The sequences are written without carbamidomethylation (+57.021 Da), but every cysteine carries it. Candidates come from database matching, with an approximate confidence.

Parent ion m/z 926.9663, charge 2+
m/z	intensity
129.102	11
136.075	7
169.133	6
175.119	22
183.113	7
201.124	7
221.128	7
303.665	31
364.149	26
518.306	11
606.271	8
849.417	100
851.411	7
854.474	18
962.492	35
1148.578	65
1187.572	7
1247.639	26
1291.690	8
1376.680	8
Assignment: TFDLEVWLPAQNTYR, secure, 99%
Molecular formula: C86H125N21O25 | Calculated monoisotopic mass: 1851.9155 Da | Error: +1.3 ppm | Bonds covered: 7 of 14 | Observed mass: 1851.918 Da | Order not shown by the fragments: T1-D3, P9-Y14
Peak identities:
- y1, 175.12
- y7, 849.42
- y8, 962.49
- y9, 1148.58
- y10, 1247.64
- y11, 1376.68
- b3, 364.15
- b5, 606.27
- a2, 221.13
- imm(Y), 136.08

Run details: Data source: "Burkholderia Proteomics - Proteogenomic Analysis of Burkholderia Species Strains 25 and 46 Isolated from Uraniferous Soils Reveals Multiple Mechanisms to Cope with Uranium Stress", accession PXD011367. The sample was taken from Burkholderia sp. H5.7(2011). Experimental condition: strain: SRS-46; genome: SAMN08567954; material: cells; treatment: uranyl nitrate; dose: 1000 µM uranium; time: 1 day; medium: 4 M medium with 0.04% yeast extract. Digestion enzyme: trypsin. Instrument: Q Exactive.